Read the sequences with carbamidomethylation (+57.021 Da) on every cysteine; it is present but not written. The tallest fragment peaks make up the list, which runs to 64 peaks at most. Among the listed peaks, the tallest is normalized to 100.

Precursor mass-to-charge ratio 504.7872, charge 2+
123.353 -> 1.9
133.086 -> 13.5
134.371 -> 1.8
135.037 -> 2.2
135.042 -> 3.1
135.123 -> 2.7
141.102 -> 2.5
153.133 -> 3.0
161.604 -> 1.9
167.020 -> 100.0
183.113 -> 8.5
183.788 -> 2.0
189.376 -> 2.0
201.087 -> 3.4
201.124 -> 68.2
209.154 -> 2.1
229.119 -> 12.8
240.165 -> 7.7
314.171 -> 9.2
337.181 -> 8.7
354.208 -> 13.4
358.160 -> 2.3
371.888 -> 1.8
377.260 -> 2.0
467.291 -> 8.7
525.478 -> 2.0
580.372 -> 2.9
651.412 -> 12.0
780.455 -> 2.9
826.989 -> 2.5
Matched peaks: 153.133 y1 +K[Label:13C(6)], 240.165 y2 +S, 354.208 y3 +N, 467.291 y4 +L, 580.372 y5 +L, 651.412 y6 +A, 780.455 y7 +E, 229.119 b2 +DL, 358.160 b3 +E, 135.123 y1-18, 337.181 y3-17, 201.124 a2, 201.087 internal-EA, 314.171 internal-LEA
Candidate peptides: {"DLEALLNSK[Label:13C(6)]": "99%"}
Mods: a heavy SILAC label on K9 | Theoretical neutral mass: 1007.5595 Da | Precursor mass error: +0.4 ppm | Matched intensity: 51% | Protein: Prelamin-A/C (Lmna, P48678) | Position in protein: 136-144 | Neutral mass: 1007.560 Da | Order taken from the database: D1-L2

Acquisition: The sample under study is from Mus musculus. Conditions of this sample: treatment: germ-free. The peptides result from digestion with trypsin. Fragmentation = HCD.